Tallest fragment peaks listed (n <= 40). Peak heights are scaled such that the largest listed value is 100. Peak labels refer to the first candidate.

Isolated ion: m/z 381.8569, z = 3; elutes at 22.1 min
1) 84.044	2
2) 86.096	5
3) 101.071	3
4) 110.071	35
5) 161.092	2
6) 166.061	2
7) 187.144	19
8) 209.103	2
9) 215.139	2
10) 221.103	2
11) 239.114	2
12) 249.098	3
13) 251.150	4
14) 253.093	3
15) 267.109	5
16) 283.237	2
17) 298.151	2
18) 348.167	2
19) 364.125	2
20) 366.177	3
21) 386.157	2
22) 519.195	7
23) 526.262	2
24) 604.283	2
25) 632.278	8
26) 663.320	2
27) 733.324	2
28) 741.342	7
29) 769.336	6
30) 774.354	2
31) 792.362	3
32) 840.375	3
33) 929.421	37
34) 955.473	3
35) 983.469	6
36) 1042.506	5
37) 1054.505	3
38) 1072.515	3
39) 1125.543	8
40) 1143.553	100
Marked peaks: y2 +AA (161.092), y3 +H (298.151), y5 +DL (526.262), y6 +H (663.320), y7 +E (792.362), y8 +H (929.421), y9 +I (1042.506), b2 +TI (215.139), b6 (733.324), b8 +LH (983.469), b9 +A (1054.505), y7-H2O (774.354), a2 (187.144), a8 (955.473), p (1143.553), internal HA (209.103), internal HE-CO (239.114), internal HE-H2O (249.098), internal IH (251.150), internal HD (253.093), internal HE (267.109), internal HDL (366.177), internal HEHD (519.195), Imm-E-H2O (84.044), Imm-L/I (86.096), Imm-H (110.071)
Interpretation: TIHEHDLHAA (confidence 99%)
Mods: none | Formula: C49H74N16O16 | Calculated mass: 1142.5469 Da | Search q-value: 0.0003 | Stretches of unproven order: none

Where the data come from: The sample originates from Homo sapiens. The sample: run type: fraction series; strain: SK-N-MC expressing HLA-A*02:01; material: cells; health: Ewing sarcoma; treatment: untreated; extract: HLA class I peptides (bb7.2 immunoprecipitation); fraction: 10. The experiment did not involve protease digestion of the sample. Analysis was carried out on Orbitrap Fusion.